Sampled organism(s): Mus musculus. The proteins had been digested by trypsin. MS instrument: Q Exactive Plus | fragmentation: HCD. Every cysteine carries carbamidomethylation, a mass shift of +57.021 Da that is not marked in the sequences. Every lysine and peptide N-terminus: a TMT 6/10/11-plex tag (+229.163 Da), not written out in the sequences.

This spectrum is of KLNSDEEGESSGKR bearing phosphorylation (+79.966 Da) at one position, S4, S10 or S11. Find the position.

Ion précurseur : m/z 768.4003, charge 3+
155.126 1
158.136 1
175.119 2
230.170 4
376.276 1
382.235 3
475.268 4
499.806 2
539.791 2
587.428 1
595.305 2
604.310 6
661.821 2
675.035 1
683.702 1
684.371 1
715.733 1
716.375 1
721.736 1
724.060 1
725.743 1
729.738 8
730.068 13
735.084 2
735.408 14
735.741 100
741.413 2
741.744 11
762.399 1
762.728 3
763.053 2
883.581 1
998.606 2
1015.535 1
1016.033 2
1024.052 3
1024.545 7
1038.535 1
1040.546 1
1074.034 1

The site of modification is S4; the peptide is KLNS(ph)DEEGESSGKR. For y5^2 at 382.235, y7^2 at 475.268 and y9^2 at 604.310, S4 gives a match and placement on S10 gives none. The assignment to S4 agrees with y5^2 at 382.235, y7^2 at 475.268 and y9^2 at 604.310, while the assignment to S11 does not.

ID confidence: 0.99
Assigned peaks: 175.119 = y1 +R, 382.235 = y5^2, 475.268 = y7^2 +GE, 539.791 = y8^2 +E, 604.310 = y9^2 +E, 661.821 = y10^2 +D, 587.428 = b1 +K, 595.305 = y9-H2O^2, 883.581 = b4-H3PO4, 998.606 = b5-H3PO4, 499.806 = b5-H3PO4^2, 735.741 = precursor-H3PO4^3, 762.399 = precursor-H2O^3, 762.728 = precursor-NH3^3, 230.170 = tag ion